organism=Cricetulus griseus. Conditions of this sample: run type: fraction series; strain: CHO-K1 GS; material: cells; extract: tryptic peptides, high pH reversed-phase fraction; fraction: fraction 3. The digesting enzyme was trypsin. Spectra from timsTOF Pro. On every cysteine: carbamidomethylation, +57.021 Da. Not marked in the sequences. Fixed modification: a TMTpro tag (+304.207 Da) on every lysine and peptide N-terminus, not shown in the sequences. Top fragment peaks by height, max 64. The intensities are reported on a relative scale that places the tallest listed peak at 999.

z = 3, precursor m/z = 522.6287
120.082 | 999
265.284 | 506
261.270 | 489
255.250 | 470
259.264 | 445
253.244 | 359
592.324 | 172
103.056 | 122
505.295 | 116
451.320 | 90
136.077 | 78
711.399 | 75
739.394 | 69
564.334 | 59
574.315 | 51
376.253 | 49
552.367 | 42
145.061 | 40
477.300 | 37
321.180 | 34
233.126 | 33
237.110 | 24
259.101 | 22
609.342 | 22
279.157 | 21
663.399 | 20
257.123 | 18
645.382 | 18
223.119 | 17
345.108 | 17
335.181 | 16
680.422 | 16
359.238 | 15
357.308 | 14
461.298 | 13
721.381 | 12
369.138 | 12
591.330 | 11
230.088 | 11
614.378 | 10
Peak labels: 451.320 y1, 552.367 y2, 680.422 y3, 376.253 b1, 505.295 b2, 592.324 b3, 739.394 b4, 663.399 y3-NH3, 574.315 b3-H2O, 721.381 b4-H2O, 477.300 a2, 564.334 a3, 711.399 a4, 120.082 F immonium
Match: AESFFQTK
Chance of being right: 0.99
Modified residues: only the fixed ones; Precursor error: -6.6 ppm; Share of listed intensity explained: 39%; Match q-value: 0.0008; Precursor neutral mass: 1564.864 Da; Order not shown by the fragments: none